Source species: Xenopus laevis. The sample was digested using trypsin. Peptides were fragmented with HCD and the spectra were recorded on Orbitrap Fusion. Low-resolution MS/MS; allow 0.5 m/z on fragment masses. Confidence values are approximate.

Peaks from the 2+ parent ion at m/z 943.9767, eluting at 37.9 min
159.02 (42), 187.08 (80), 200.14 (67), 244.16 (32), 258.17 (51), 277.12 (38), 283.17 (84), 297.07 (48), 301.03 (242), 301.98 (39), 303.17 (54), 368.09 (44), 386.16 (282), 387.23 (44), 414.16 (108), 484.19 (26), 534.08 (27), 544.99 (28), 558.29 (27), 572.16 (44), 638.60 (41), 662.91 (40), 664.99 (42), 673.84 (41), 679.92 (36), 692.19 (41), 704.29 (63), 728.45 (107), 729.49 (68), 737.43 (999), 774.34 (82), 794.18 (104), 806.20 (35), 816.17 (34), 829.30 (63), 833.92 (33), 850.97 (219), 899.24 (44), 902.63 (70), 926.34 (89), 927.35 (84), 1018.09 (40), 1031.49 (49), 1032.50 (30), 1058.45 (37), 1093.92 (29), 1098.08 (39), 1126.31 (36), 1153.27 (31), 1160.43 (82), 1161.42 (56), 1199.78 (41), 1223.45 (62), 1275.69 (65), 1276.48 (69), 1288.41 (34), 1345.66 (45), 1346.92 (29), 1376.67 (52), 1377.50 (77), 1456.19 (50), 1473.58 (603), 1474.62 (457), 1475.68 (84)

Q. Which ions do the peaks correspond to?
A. [(303.17, "y2"), (774.34, "y7"), (1031.49, "y9"), (1160.43, "y10"), (1275.69, "y11"), (1376.67, "y12"), (1473.58, "y13"), (737.43, "y13++"), (794.18, "y14++"), (850.97, "y16++"), (187.08, "b2"), (244.16, "b3"), (301.03, "b4"), (414.16, "b5"), (728.45, "y13-H2O++"), (283.17, "b4-H2O"), (159.02, "a2"), (386.16, "a5"), (1032.50, "y9 isotope"), (1161.42, "y10 isotope"), (1474.62, "y13 isotope")]

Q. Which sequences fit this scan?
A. SVGGIPTDEEQATGLERK
Match confidence: confident

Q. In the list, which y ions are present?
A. y2, y7, y9, y10, y11, y12, y13, y14 and y16.

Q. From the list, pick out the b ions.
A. b2, b3, b4 and b5.

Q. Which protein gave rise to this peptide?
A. Cytochrome c oxidase subunit 5B, mitochondrial (cox5b.2.L, Q6INN4), residues 35 to 52.

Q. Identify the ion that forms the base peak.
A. m/z 737.43 is y13++: the last 13 residues (PTDEEQATGLERK), charge 2+.